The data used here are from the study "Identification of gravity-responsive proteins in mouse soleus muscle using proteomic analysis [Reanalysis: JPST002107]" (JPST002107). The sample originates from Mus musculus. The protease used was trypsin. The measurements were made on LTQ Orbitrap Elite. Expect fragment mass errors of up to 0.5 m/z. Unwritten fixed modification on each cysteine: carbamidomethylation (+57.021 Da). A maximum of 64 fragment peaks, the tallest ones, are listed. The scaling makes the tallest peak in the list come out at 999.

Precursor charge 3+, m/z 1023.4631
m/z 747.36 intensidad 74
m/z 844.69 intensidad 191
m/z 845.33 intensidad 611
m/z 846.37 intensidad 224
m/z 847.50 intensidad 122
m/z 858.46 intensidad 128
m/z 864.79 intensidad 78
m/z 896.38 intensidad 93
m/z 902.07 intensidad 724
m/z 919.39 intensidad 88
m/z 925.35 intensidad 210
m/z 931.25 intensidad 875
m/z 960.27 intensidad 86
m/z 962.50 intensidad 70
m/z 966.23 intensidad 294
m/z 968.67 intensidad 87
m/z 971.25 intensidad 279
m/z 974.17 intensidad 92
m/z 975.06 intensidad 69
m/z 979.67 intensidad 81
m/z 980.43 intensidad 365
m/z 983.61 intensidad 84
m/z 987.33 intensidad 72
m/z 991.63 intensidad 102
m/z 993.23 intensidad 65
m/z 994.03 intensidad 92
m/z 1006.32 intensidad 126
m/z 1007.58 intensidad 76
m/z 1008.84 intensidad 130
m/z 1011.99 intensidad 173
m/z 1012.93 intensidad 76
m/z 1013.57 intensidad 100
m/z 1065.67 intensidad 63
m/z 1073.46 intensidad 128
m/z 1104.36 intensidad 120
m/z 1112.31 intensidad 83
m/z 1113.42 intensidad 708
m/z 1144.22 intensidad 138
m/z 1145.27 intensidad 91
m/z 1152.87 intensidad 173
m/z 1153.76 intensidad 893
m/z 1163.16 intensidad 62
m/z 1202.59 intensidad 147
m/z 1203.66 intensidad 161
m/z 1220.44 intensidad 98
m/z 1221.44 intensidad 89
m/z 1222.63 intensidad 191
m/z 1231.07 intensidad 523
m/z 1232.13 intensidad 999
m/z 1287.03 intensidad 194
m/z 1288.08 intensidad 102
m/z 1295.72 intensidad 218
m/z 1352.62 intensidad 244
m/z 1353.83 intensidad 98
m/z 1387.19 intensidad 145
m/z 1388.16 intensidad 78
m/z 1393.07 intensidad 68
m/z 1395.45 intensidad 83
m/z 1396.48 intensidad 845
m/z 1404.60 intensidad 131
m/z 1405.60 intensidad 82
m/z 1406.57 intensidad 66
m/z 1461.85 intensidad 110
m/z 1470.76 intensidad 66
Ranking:
1. MFSNQGVCTLEIRKPSPYDGGTYCCK	0.99
Molecular formula: C130H202N36O42S4
Share of listed intensity explained: 28%
Bond coverage: 10 of 25
Organism: Mus musculus
Order taken from the database: M1-F2, S3-Q5, G6-V7, T9-L10, E11-K14, P15-S16, P17-Y18, G20-C25
Fragment annotation:
m/z 747.36 intensidad 74 <b7-NH3+>
m/z 844.69 intensidad 191 <unassigned>
m/z 845.33 intensidad 611 <y7+>
m/z 846.37 intensidad 224 <y7+ isotope>
m/z 847.50 intensidad 122 <unassigned>
m/z 858.46 intensidad 128 <unassigned>
m/z 864.79 intensidad 78 <unassigned>
m/z 896.38 intensidad 93 <unassigned>
m/z 902.07 intensidad 724 <unassigned>
m/z 919.39 intensidad 88 <unassigned>
m/z 925.35 intensidad 210 <unassigned>
m/z 931.25 intensidad 875 <y24+++>
m/z 960.27 intensidad 86 <y8+>
m/z 962.50 intensidad 70 <unassigned>
m/z 966.23 intensidad 294 <y16++>
m/z 968.67 intensidad 87 <unassigned>
m/z 971.25 intensidad 279 <unassigned>
m/z 974.17 intensidad 92 <unassigned>
m/z 975.06 intensidad 69 <unassigned>
m/z 979.67 intensidad 81 <unassigned>
m/z 980.43 intensidad 365 <unassigned>
m/z 983.61 intensidad 84 <unassigned>
m/z 987.33 intensidad 72 <unassigned>
m/z 991.63 intensidad 102 <unassigned>
m/z 993.23 intensidad 65 <unassigned>
m/z 994.03 intensidad 92 <unassigned>
m/z 1006.32 intensidad 126 <unassigned>
m/z 1007.58 intensidad 76 <unassigned>
m/z 1008.84 intensidad 130 <unassigned>
m/z 1011.99 intensidad 173 <unassigned>
m/z 1012.93 intensidad 76 <unassigned>
m/z 1013.57 intensidad 100 <unassigned>
m/z 1065.67 intensidad 63 <unassigned>
m/z 1073.46 intensidad 128 <y18++>
m/z 1104.36 intensidad 120 <unassigned>
m/z 1112.31 intensidad 83 <unassigned>
m/z 1113.42 intensidad 708 <unassigned>
m/z 1144.22 intensidad 138 <unassigned>
m/z 1145.27 intensidad 91 <unassigned>
m/z 1152.87 intensidad 173 <y19++>
m/z 1153.76 intensidad 893 <unassigned>
m/z 1163.16 intensidad 62 <unassigned>
m/z 1202.59 intensidad 147 <unassigned>
m/z 1203.66 intensidad 161 <unassigned>
m/z 1220.44 intensidad 98 <y10+>
m/z 1221.44 intensidad 89 <y10+ isotope>
m/z 1222.63 intensidad 191 <unassigned>
m/z 1231.07 intensidad 523 <y21++>
m/z 1232.13 intensidad 999 <unassigned>
m/z 1287.03 intensidad 194 <unassigned>
m/z 1288.08 intensidad 102 <unassigned>
m/z 1295.72 intensidad 218 <unassigned>
m/z 1352.62 intensidad 244 <y23++ or a12+>
m/z 1353.83 intensidad 98 <unassigned>
m/z 1387.19 intensidad 145 <unassigned>
m/z 1388.16 intensidad 78 <unassigned>
m/z 1393.07 intensidad 68 <unassigned>
m/z 1395.45 intensidad 83 <unassigned>
m/z 1396.48 intensidad 845 <unassigned>
m/z 1404.60 intensidad 131 <y12+>
m/z 1405.60 intensidad 82 <y12+ isotope>
m/z 1406.57 intensidad 66 <unassigned>
m/z 1461.85 intensidad 110 <b25++>
m/z 1470.76 intensidad 66 <unassigned>